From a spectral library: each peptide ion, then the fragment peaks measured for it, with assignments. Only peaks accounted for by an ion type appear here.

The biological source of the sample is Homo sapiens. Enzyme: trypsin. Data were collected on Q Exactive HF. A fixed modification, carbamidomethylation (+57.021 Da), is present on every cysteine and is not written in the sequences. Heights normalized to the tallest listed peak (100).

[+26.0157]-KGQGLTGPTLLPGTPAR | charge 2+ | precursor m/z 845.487
155.118	26	b1
175.119	9	y1
212.137	5	b2
323.172	9	b3-17
343.209	12	y3
482.307	21	a5
493.274	12	b5-17
510.307	25	b5
581.315	8	y6-17
583.355	7	a6
593.337	8	b6-18
594.331	7	b6-17
598.331	100	y6
611.354	8	b6
711.416	23	y7
836.484	35	precursor-18^2+
1022.612	48	y10
1079.625	64	y11
1092.638	27	b11
1180.674	71	y12
1293.756	7	y13
1350.770	24	y14
1535.868	20	y16
Probability correct: 0.90